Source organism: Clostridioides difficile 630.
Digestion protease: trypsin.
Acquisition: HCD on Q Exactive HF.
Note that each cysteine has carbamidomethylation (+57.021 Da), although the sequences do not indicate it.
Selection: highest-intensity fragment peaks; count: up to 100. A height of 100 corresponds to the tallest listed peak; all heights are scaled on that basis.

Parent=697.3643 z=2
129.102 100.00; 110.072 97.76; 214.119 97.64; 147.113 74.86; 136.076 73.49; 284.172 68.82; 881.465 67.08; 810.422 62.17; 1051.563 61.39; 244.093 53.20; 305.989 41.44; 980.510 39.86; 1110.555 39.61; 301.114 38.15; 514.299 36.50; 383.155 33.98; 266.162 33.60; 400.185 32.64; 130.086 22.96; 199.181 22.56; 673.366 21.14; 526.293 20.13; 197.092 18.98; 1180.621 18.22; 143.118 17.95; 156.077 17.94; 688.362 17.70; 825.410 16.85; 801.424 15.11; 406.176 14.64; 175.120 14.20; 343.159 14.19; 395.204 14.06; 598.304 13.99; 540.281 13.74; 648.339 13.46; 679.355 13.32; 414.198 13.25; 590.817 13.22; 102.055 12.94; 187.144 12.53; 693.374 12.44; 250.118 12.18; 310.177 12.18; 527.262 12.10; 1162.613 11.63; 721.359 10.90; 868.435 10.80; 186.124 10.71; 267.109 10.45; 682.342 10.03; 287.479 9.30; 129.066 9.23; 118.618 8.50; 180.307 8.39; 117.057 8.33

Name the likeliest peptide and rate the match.
VNEGIAHFLEHK - 99%

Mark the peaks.
y1-H2O: 129.10
imm. H: 110.07
b2: 214.12
y1: 147.11
y2: 284.17
y7: 881.47
y6: 810.42
y9: 1051.56
int. NE: 244.09
b10: 1110.56
int. NEG: 301.11
b4-NH3: 383.16
y2-H2O: 266.16
b4: 400.19
y1-NH3: 130.09
y5: 673.37
y4: 526.29
b2-NH3: 197.09
y10: 1180.62
precursor-H2O++: 688.36
b3: 343.16
y3-H2O: 395.20
int. NEGI: 414.20
y10++: 590.82
imm. E: 102.06
int. HFLE: 527.26
y10-H2O: 1162.61
b7: 721.36
b8: 868.44
a2: 186.12
int. EH: 267.11

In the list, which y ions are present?
y1, y2, y4, y5, y6, y7, y9 and y10.